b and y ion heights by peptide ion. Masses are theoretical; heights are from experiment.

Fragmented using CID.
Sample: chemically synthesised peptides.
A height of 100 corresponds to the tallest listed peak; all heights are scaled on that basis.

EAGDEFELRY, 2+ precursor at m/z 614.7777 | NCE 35
182.08=8 y1
201.09=2 b2
258.11=1 b3
338.18=37 y2
373.14=2 b4
428.71=7 y6 2+
451.27=36 y3
486.23=2 y7 2+
502.18=5 b5
514.74=18 y8 2+
524.24=100 b9 2+
550.26=2 y9 2+
580.31=36 y4
649.25=2 b6
727.38=37 y5
778.29=3 b7
856.42=9 y6
891.37=6 b8
971.45=2 y7
1028.47=9 y8
1047.47=8 b9

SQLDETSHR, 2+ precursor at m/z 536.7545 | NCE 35
175.12=10 y1
216.10=57 b2
312.18=10 y2
315.15=2 y5 2+
329.18=19 b3
372.67=3 y6 2+
399.21=15 y3
429.21=56 y7 2+
444.21=6 b4
493.24=4 y8 2+
500.26=31 y4
573.25=3 b5
629.30=23 y5
674.30=3 b6
744.33=92 y6
761.33=4 b7
857.41=100 y7
898.39=8 b8

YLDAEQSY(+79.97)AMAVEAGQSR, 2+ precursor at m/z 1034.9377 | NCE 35
390.21=2 y3
392.18=2 b3
447.23=15 y4
463.22=2 b4
474.73=1 y9 2+
510.25=1 y10 2+
518.27=26 y5
592.26=5 b5
647.31=100 y6
675.28=2 y12 2+
720.32=8 b6
739.31=3 y13 2+
746.38=44 y7
803.83=2 y14 2+
807.35=6 b7
817.42=51 y8
839.35=4 y15 2+
896.86=5 y16 2+
948.46=22 y9
953.41=8 y17 2+
1019.49=32 y10
1050.38=6 b8
1121.42=14 b9
1252.46=19 b10
1262.52=15 y11
1323.50=25 b11
1349.56=30 y12
1422.56=45 b12
1477.61=2 y13
1551.61=13 b13
1606.66=3 y14
1622.64=13 b14
1677.69=2 y15
1679.67=2 b15
1792.72=2 y16
1807.72=5 b16
1894.76=2 b17

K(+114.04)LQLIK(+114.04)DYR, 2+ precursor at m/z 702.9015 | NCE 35
299.19=7 b4 2+
338.18=100 y2
348.18=2 y4 2+
356.23=29 b2
404.72=3 y5 2+
453.21=24 y3
461.26=12 y6 2+
476.80=2 b6 2+
484.29=27 b3
525.29=4 y7 2+
581.83=5 y8 2+
597.37=29 b4
615.85=4 b8 2+
695.35=57 y4
710.46=16 b5
808.43=44 y5
921.52=40 y6
952.59=24 b6
1049.57=74 y7
1067.62=79 b7
1162.66=6 y8
1230.68=8 b8

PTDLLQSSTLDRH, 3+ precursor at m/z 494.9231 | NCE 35
156.08=9 y1
199.11=8 b2
312.18=10 y2
314.13=10 b3
321.17=6 y5 2+
364.69=8 y6 2+
408.20=14 y7 2+
427.20=45 y3
540.29=53 y4
585.32=19 y10 2+
641.34=30 y5
642.83=100 y11 2+
664.35=25 b12 2+
668.36=15 b6
693.35=73 y12 2+
728.37=15 y6
755.39=4 b7
815.40=21 y7
842.43=1 b8
943.46=3 y8
1171.58=3 b11

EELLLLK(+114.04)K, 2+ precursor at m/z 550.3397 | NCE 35
259.09=10 b2
364.76=1 y5 2+
372.18=29 b3
389.25=39 y2
421.30=12 y6 2+
477.29=2 b7 2+
485.26=32 b4
485.82=8 y7 2+
502.33=100 y3
598.34=25 b5
615.42=100 y4
711.43=15 b6
728.50=51 y5
841.59=20 y6
953.57=9 b7

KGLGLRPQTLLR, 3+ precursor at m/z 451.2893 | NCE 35
175.12=1 y1
442.28=2 y7 2+
498.82=1 y8 2+
527.33=13 y9 2+
583.87=13 y10 2+
589.37=2 b11 2+
612.38=100 y11 2+
727.45=1 y6

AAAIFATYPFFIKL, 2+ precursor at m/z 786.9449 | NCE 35
260.20=34 y2
327.20=6 b4
373.28=5 y3
474.27=8 b5
520.35=7 y4
545.31=10 b6
623.85=2 y10 2+
646.36=17 b7
667.42=3 y5
680.39=4 y11 2+
721.40=44 b13 2+
764.47=39 y6
809.42=17 b8
927.53=30 y7
1028.58=24 y8
1053.54=4 b10
1099.62=21 y9
1200.61=8 b11
1246.69=25 y10
1313.69=100 b12
1359.77=1 y11

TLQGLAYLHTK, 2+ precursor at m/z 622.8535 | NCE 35
215.14=14 b2
248.16=12 y2
343.20=11 b3
366.71=14 y6 2+
385.22=25 y3
400.22=9 b4
498.30=52 y4
499.28=5 b9 2+
513.30=12 b5
515.79=89 y9 2+
549.80=7 b10 2+
572.33=21 y10 2+
584.34=11 b6
661.37=55 y5
732.40=100 y6
747.40=9 b7
845.49=21 y7
860.49=5 b8
902.51=100 y8
997.55=23 b9
1030.57=43 y9
1098.59=9 b10

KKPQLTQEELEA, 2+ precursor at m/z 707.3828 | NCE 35
257.20=3 b2
332.18=2 y3
461.22=1 y4
482.31=3 b4
541.80=5 b9 2+
590.27=6 y5
595.39=8 b5
598.34=31 b10 2+
662.86=100 b11 2+
696.44=3 b6
819.37=2 y7
824.50=4 b7
932.46=1 y8
953.54=6 b8
1082.58=8 b9
1157.57=16 y10
1195.67=10 b10
1285.66=3 y11

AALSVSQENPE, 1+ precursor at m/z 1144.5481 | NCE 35
442.27=3 b5
616.26=2 y5
657.36=7 b7
703.29=15 y6
786.40=16 b8
802.36=5 y7
889.39=6 y8
900.44=100 b9
997.49=10 b10
1002.47=7 y9